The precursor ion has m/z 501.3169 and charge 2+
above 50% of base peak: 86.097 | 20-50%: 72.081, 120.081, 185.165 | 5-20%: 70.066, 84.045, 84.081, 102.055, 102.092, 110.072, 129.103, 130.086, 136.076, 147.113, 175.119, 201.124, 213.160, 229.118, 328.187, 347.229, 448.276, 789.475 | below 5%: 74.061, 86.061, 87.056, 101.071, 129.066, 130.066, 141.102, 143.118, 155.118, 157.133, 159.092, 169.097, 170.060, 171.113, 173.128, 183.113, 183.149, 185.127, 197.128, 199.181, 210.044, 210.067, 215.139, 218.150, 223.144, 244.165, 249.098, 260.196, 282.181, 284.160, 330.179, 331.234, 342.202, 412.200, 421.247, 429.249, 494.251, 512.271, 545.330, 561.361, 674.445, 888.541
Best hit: IVDILTSLK
Conf.: 99%
Modifications: none
Chemical formula: C46H84N10O14
Explained intensity: 64%
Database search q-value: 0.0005
Protein match: DRBM domain-containing protein (dus-2, Q9XWJ9)
Organism: Caenorhabditis elegans
Precursor neutral mass: 1000.619 Da
Order taken from the database: none
Fragment assignments:
mz,ion
72.081,imm V
74.061,imm T
84.081,imm K-NH3
86.097,imm L/I
129.103,y1-H2O
130.086,y1-NH3
147.113,y1
173.128,int. SL-CO
183.113,int. SL-H2O
185.165,a2
197.128,int. LT-H2O
201.124,int. SL
213.160,b2
215.139,int. LT
229.118,int. DI
260.196,y2
328.187,b3
342.202,int. DIL
347.229,y3
448.276,y4
561.361,y5
674.445,y6
789.475,y7
888.541,y8

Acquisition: The study's record names Caenorhabditis elegans and Homo sapiens. The proteins were cleaved with trypsin. Setup: Q Exactive HF, HCD.